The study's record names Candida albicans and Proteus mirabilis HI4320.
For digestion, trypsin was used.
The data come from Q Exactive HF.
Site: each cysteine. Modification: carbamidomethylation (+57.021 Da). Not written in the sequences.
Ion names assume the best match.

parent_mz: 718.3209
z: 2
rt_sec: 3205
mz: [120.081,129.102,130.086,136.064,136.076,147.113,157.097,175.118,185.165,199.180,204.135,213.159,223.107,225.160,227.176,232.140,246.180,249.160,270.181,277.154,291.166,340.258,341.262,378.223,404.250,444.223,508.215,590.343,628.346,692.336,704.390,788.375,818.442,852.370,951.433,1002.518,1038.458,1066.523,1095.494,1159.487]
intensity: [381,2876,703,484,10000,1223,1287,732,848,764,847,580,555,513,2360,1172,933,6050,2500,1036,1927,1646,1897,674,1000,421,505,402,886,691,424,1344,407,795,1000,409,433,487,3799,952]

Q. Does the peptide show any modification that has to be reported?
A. Yes, list oxidation on M9.

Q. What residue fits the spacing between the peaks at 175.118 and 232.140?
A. Gap: 57.022 | Match: glycine (G) | Residue mass: 57.021

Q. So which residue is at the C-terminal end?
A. It is arginine (R).

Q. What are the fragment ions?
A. 175.118 y1 +R | 232.140 y2 +G | 508.215 y4 +M[Oxidation]E | 692.336 y6 +AL | 852.370 y7 +C | 1159.487 y10 +GSY | 277.154 b2 +YI | 951.433 y8-CH4SO | 1038.458 y9-CH4SO | 249.160 a2 | 136.076 imm(Y)

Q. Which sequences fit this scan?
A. YIGSYCALM[Oxidation]EGR
Estimated confidence: 99%
Looks chimeric with: GVLVTM[Oxidation]NNSVISGK (2+, m/z 717.88): 147.113 y1 | 157.097 b2 | 204.135 y2 | 270.181 b3 | 291.166 y3 | 404.250 y4 | 704.390 y7 | 1066.523 y10